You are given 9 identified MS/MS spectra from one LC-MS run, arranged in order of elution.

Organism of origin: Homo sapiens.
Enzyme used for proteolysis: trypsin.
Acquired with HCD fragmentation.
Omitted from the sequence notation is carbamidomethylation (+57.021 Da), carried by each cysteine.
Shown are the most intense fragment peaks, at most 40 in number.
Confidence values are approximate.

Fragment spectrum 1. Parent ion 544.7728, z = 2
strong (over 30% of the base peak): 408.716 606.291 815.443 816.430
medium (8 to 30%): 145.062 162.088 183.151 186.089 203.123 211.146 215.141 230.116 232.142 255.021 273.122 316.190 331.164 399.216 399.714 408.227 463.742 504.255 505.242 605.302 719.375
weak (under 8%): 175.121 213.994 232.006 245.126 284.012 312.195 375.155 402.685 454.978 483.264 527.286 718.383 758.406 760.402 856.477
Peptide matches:
#1 SGQPLTGTN[Deamidated]GR (confidence 0.99)
Mods: deamidation on N9
Formula: C43H73N15O18
Organism: Homo sapiens
Fragment assignments:
mz,ion
145.062,b2
175.121,y1
183.151,internal-PL-CO
186.089,internal-GQ
211.146,internal-PL
215.141,internal-LT
232.142,y2
245.126,a3
273.122,b3
312.195,internal-PLT
375.155,internal-TGTN[Deamidated]
399.714,y8-H2O++
408.716,y8++
463.742,y9-H2O++
483.264,b5
505.242,y5
606.291,y6
719.375,y7
816.430,y8

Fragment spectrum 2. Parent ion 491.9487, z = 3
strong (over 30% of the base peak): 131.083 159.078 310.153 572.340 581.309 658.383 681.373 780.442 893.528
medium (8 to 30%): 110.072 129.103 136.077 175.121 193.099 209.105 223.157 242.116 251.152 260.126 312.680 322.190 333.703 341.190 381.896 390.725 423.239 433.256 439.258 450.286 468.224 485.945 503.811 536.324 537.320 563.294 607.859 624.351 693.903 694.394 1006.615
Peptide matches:
#1 SATAHIIVGSSKFR (confidence 0.99)
Mods: none
Formula: C65H108N20O19
Organism: Homo sapiens
Fragment assignments:
mz,ion
110.072,imm(H)
131.083,a2
159.078,b2
175.121,y1
209.105,internal-AH
223.157,internal-HI-CO
242.116,b3-H2O
251.152,internal-HI
260.126,b3
310.153,internal-TAH
312.680,y5++
322.190,y2
341.190,y6++
390.725,y7++
423.239,internal-TAHI
433.256,y3-NH3
439.258,y12+++
450.286,y3
468.224,b5
485.945,precursor-H2O+++
503.811,y9++
537.320,y4
563.294,b6-H2O
572.340,y10++
581.309,b6
607.859,y11++
624.351,y5
658.383,y12++
681.373,y6
693.903,y13++
694.394,b7
780.442,y7
893.528,y8
1006.615,y9

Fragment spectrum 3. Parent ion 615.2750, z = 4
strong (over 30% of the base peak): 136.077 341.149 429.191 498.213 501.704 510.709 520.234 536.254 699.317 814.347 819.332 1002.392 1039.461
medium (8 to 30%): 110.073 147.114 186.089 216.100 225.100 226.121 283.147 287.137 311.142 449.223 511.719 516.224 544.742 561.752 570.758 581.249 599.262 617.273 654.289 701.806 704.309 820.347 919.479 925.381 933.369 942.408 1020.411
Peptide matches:
#1 HSGFSTSDNSIANTPQDYSGNMK (confidence 0.99)
Mods: none
Formula: C101H152N30O40S
Organism: Homo sapiens
Fragment assignments:
mz,ion
110.073,imm(H)
136.077,imm(Y)
147.114,y1
186.089,internal-AN
216.100,internal-NT
225.100,b2
226.121,internal-PQ
287.137,internal-ANT
341.149,internal-PQD
429.191,b4
449.223,y4
498.213,b5-H2O
501.704,b10-H2O++
510.709,b10++
511.719,y9-NH3++
516.224,b5
520.234,y9++
536.254,y5
561.752,y10-H2O++
570.758,y10++
599.262,b6-H2O
617.273,b6
654.289,y12-H2O++
699.317,y6
701.806,b14-NH3++
704.309,b7
814.347,y7
819.332,b8
925.381,y8-NH3
933.369,b9
942.408,y8
1002.392,b10-H2O
1020.411,b10
1039.461,y9

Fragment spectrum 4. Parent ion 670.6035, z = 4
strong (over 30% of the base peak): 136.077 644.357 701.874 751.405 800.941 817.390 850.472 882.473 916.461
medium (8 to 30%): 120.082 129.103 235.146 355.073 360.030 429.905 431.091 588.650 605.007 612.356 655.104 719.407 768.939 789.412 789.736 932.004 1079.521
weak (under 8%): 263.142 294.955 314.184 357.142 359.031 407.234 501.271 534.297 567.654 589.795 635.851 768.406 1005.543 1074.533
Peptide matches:
#1 KANPGSDFVYVVDTRPKLNAM[Oxidation]ANR (confidence 0.90)
Mods: oxidation on M21
Formula: C116H187N35O36S
Organism: Homo sapiens
Fragment assignments:
mz,ion
120.082,imm(F)
136.077,imm(Y)
235.146,internal-VY-CO
263.142,internal-VY
314.184,b3
357.142,internal-PGSD
429.905,y11+++
501.271,y13+++
534.297,y14+++
588.650,y15+++
589.795,b11++
612.356,y11-CH4SO++
635.851,y11-NH3++
644.357,y11++
701.874,y12++
719.407,y13-CH4SO++
751.405,y13++
768.939,y14-CH4SO++
789.412,y21+++
800.941,y14++
817.390,b8
850.472,y15-CH4SO++
882.473,y15++
916.461,b9
932.004,y16++
1005.543,y17++
1079.521,b10

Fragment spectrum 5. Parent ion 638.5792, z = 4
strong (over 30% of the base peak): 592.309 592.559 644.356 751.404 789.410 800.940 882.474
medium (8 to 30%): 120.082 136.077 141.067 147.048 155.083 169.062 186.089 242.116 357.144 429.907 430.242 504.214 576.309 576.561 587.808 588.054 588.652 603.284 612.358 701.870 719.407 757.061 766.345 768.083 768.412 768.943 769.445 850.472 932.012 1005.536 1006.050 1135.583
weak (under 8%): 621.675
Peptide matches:
#1 ANPGSDFVYVVDTRPKLNAM[Oxidation]ANR (confidence 0.90)
Mods: oxidation on M20
Formula: C110H175N33O35S
Organism: Homo sapiens
Fragment assignments:
mz,ion
120.082,imm(F)
136.077,imm(Y)
155.083,internal-PG
169.062,b2-NH3
186.089,b2
242.116,internal-PGS
357.144,internal-PGSD
429.907,y11+++
430.242,y11+++ isotope
504.214,internal-PGSDF
588.652,y15+++
592.309,y21++++
592.559,y21++++ isotope
603.284,internal-PGSDFV
612.358,y11-CH4SO++
621.675,y16+++
644.356,y11++
701.870,y12++
719.407,y13-CH4SO++
751.404,y13++
757.061,y20+++
768.943,y14-CH4SO++
769.445,y14-CH4SO++ isotope
789.410,y21+++
800.940,y14++
850.472,y15-CH4SO++
882.474,y15++
932.012,y16++
1005.536,y17++

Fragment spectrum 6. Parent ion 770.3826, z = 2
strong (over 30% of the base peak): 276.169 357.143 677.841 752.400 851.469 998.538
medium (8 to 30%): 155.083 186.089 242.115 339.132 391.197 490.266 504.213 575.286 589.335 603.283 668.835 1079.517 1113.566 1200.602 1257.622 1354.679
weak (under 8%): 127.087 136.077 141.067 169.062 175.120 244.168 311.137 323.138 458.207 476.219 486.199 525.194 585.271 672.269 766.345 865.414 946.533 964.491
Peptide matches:
#1 ANPGSDFVYVVDTR (confidence 0.99)
Mods: none
Formula: C68H102N18O23
Organism: Homo sapiens
Fragment assignments:
mz,ion
127.087,internal-PG-CO
136.077,imm(Y)
155.083,internal-PG
169.062,b2-NH3
175.120,y1
186.089,b2
242.115,internal-PGS
276.169,y2
323.138,b4-NH3
357.143,internal-PGSD
391.197,y3
490.266,y4
504.213,internal-PGSDF
525.194,b6-NH3
589.335,y5
603.283,internal-PGSDFV
668.835,y12-H2O++
672.269,b7-NH3
677.841,y12++
752.400,y6
851.469,y7
998.538,y8
1113.566,y9
1200.602,y10
1257.622,y11
1354.679,y12

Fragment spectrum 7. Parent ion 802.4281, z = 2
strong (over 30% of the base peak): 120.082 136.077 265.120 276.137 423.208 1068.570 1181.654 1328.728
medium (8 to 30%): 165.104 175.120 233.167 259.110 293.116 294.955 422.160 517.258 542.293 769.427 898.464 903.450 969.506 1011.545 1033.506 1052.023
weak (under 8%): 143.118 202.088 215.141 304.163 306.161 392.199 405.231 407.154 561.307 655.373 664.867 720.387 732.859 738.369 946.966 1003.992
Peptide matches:
#1 FQFIGIENIHVMR (confidence 0.99)
Mods: none
Formula: C74H114N20O18S
Organism: Homo sapiens
Fragment assignments:
mz,ion
120.082,imm(F)
175.120,y1
259.110,b2-NH3
276.137,b2
306.161,y2
405.231,y3
423.208,b3
542.293,y4
655.373,y5
664.867,y11++
720.387,y12-NH3++
769.427,y6
898.464,y7
1011.545,y8
1068.570,y9
1181.654,y10
1328.728,y11

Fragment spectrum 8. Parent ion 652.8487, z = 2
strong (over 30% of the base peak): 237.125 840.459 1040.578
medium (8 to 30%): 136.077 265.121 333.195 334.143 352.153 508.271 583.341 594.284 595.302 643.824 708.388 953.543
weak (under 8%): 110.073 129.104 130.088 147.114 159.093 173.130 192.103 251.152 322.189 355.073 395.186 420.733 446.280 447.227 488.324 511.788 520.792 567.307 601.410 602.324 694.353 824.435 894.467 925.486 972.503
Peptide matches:
#1 TYSLWAHLWK (confidence 0.99)
Mods: none
Formula: C65H89N15O14
Organism: Homo sapiens
Fragment assignments:
mz,ion
110.073,imm(H)
129.104,y1-H2O
130.088,y1-NH3
136.077,imm(Y)
147.114,y1
159.093,imm(W)
237.125,a2
251.152,internal-HL
265.121,b2
322.189,internal-AHL
333.195,y2
334.143,b3-H2O
352.153,b3
395.186,internal-WAH
420.733,y6++
446.280,y3
447.227,b4-H2O
508.271,internal-LWAH
511.788,y8-H2O++
520.792,y8++
583.341,y4
602.324,y9++
840.459,y6
953.543,y7
972.503,b8
1040.578,y8

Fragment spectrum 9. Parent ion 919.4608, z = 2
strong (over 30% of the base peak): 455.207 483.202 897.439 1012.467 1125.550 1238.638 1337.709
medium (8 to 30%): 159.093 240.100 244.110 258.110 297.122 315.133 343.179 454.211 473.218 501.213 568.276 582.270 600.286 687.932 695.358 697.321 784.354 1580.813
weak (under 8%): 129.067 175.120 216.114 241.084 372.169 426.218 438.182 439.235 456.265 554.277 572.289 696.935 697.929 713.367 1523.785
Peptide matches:
#1 EQGWVLIDLSEEYTR (confidence 0.99)
Mods: none
Formula: C82H124N20O28
Organism: Homo sapiens
Fragment assignments:
mz,ion
159.093,imm(W)
175.120,y1
216.114,internal-GW-CO
240.100,b2-H2O
241.084,b2-NH3
244.110,internal-GW
258.110,b2
297.122,b3-H2O
315.133,b3
343.179,internal-GWV
372.169,internal-QGW
439.235,y3
456.265,internal-GWVL
473.218,a4
483.202,b4-H2O
501.213,b4
554.277,y9-H2O++
568.276,y4
572.289,a5
582.270,b5-H2O
600.286,b5
695.358,b6-H2O
697.321,y5
713.367,b6
784.354,y6
897.439,y7
1012.467,y8
1125.550,y9
1238.638,y10
1337.709,y11
1523.785,y12
1580.813,y13